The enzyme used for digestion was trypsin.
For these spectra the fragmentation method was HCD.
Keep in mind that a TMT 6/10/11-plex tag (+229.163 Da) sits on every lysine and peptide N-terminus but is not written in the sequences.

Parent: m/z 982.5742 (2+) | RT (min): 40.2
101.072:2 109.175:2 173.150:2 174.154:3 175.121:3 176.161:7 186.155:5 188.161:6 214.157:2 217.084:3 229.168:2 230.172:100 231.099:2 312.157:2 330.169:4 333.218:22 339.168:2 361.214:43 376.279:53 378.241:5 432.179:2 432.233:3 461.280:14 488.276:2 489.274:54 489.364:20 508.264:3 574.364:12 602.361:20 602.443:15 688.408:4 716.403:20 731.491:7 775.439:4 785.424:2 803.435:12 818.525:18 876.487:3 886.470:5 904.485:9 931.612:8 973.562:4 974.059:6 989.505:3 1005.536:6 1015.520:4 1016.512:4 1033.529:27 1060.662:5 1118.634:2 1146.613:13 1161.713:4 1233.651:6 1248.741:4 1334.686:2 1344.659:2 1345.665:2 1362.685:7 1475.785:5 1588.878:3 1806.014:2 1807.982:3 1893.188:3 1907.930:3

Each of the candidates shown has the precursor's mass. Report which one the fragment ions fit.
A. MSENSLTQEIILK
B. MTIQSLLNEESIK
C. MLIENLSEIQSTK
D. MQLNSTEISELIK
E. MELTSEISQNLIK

Choice D (MQLNSTEISELIK).

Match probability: 0.99
What each peak is: 101.072 [Q immonium], 217.084 [internal-SE], 230.172 [intact tag], 231.099 [internal-TE], 312.157 [internal-EIS-H2O], 330.169 [internal-EIS], 333.218 [a1], 361.214 [b1], 376.279 [y1], 432.179 [internal-NSTE], 461.280 [a2], 489.274 [b2], 489.364 [y2], 574.364 [a3], 602.361 [b3], 688.408 [a4], 716.403 [b4], 731.491 [y4], 775.439 [a5], 785.424 [b5-H2O], 803.435 [b5], 818.525 [y5], 876.487 [a6], 886.470 [b6-H2O], 904.485 [b6], 931.612 [y6], 973.562 [p-H2O++], 974.059 [p-NH3++], 1005.536 [a7], 1015.520 [b7-H2O], 1033.529 [b7], 1060.662 [y7], 1146.613 [b8], 1161.713 [y8], 1233.651 [b9], 1248.741 [y9], 1334.686 [a10], 1345.665 [b10-NH3], 1362.685 [b10], 1475.785 [b11]